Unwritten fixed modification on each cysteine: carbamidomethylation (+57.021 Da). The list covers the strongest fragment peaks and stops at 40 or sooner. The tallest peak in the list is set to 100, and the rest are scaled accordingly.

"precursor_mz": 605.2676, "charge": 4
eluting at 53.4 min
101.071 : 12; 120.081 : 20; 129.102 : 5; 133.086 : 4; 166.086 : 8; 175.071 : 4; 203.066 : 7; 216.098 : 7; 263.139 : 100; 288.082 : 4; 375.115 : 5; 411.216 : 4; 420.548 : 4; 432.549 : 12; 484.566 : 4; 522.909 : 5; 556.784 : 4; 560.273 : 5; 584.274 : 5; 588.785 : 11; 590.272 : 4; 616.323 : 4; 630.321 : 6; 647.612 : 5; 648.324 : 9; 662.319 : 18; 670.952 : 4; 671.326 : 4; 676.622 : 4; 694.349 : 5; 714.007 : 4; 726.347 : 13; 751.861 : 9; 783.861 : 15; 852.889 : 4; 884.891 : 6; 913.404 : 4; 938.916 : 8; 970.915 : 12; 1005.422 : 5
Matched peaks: y1 +F 166.086, y2 +P 263.139, b8 2+ 560.273, b9 2+ +G 588.785, b10 2+ +F 662.319, b11 2+ +Q 726.347, b11 3+ 484.566, b12 2+ +D 783.861, b12 3+ 522.909, b14 2+ +SD 884.891, b15 2+ +G 913.404, b16 2+ +D 970.915, b16 3+ 647.612, b17 3+ +S 676.622, b17-H2O 2+ 1005.422, DS-CO internal 175.071, DS internal 203.066, SQ internal 216.098, DGD internal 288.082, DSDG internal 375.115, imm Q 101.071, imm F 120.081
Likeliest peptide: RRCKLEEM(ox)GFQDSDGDSQPF (0.99)
Mods: oxidation on M8
Elemental formula: C99H152N30O37S2
Monoisotopic mass: 2417.0376 Da
Precursor error: +1.5 ppm
Intensity explained: 74%
Backbone bonds with an ion: 11 of 19
Precursor neutral mass: 2417.041 Da
Stretches of unproven order: R1-M8, S13-D14

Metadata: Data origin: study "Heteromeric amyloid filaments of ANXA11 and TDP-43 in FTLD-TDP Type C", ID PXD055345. Biological source: Homo sapiens. Experimental condition: material: prefrontal cortex, sarkosyl-insoluble filament extract; clinical group: FTLD-TDP type C; extract: sarkosyl-insoluble, chymotrypsin digest; fraction: 2. The peptides result from digestion with chymotrypsin. How were the spectra acquired? On Q Exactive Plus, using HCD.